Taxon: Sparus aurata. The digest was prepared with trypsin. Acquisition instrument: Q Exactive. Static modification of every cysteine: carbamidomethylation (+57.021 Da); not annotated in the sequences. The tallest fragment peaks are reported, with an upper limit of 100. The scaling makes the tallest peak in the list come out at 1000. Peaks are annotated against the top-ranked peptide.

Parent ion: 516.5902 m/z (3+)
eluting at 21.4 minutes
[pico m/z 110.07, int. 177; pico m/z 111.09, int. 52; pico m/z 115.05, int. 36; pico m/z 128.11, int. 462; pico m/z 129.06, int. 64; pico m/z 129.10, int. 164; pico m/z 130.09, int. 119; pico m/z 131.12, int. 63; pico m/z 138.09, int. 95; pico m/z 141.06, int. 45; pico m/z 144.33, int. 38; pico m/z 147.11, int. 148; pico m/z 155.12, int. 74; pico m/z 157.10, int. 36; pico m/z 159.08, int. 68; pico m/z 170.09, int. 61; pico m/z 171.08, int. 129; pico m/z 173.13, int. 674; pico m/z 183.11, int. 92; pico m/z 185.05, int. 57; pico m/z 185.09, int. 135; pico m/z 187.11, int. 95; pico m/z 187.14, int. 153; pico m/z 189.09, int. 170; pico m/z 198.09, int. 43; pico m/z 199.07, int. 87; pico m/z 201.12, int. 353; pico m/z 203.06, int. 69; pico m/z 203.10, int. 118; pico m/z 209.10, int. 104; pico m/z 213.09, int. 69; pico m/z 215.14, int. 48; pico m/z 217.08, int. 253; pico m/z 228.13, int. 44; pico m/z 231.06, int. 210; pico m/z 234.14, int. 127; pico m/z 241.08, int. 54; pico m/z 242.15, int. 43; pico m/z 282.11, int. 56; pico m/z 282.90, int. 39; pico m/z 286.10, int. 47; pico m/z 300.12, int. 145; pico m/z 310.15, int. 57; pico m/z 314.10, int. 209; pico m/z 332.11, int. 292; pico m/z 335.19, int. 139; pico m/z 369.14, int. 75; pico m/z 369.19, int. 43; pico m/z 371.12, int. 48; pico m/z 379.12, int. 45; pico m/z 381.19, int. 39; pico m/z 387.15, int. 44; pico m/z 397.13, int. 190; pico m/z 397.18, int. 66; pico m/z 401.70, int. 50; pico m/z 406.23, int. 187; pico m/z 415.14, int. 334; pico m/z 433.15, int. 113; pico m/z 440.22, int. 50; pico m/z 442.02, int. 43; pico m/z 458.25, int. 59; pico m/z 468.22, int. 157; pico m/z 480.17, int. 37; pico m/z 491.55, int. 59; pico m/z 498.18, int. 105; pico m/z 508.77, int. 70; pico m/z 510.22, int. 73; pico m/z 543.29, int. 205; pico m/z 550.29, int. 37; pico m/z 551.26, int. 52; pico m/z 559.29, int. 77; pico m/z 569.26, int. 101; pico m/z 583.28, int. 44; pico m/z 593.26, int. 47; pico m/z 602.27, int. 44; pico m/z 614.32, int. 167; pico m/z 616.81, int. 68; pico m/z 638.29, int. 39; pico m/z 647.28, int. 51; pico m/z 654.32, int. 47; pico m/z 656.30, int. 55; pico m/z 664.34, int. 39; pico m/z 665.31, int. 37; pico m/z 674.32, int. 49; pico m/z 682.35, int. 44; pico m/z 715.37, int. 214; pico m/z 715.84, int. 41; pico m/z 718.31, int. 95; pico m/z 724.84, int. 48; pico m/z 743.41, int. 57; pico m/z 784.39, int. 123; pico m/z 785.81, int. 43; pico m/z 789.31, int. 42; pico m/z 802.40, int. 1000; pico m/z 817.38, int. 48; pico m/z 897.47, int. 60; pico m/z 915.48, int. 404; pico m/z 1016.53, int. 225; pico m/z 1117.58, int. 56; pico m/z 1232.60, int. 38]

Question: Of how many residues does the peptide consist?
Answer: The peptide has 15 residues.

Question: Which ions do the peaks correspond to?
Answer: y1 +K 147.11 | y2 +S 234.14 | y3 +T 335.19 | y4 +A 406.23 | y5 +H 543.29 | y6 +A 614.32 | y7 +T 715.37 | y8 +S 802.40 | y8 2+ 401.70 | y9 +I 915.48 | y9 2+ 458.25 | y10 +T 1016.53 | y10 2+ 508.77 | y11 +T 1117.58 | y11 2+ 559.29 | y12 +D 1232.60 | y12 2+ 616.81 | y13 2+ +D 674.32 | y14 2+ +T 724.84 | b2 +VT 201.12 | y1-H2O 129.10 | y1-NH3 130.09 | y8-H2O 784.39 | y9-H2O 897.47 | y11-H2O 2+ 550.29 | y13-H2O 2+ 665.31 | y14-H2O 2+ 715.84 | b2-H2O 183.11 | a2 173.13 | internal ST-H2O 171.08 | internal TT-H2O 185.09 | internal TI-CO 187.14 | internal ST 189.09 | internal TD-H2O 199.07 | internal DD-CO 203.06 | internal TT 203.10 | internal AH 209.10 | internal TI 215.14 | internal TD 217.08 | internal DD 231.06 | internal TAH 310.15 | internal TDD-H2O 314.10 | internal TDD 332.11 | internal TAHA 381.19 | internal STAH 397.18 | internal TDDT 433.15 | Imm-H 110.07

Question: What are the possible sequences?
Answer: VTDDTTISTAHATSK
Match probability: 99%
Other possibilities: none

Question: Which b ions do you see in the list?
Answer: b2.

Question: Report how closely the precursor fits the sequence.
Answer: Calculated m/z: 516.5898; error: +0.8 ppm.

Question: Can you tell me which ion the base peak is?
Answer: That's y8 at m/z 802.40, in other words the last 8 residues (STAHATSK), charge 1+.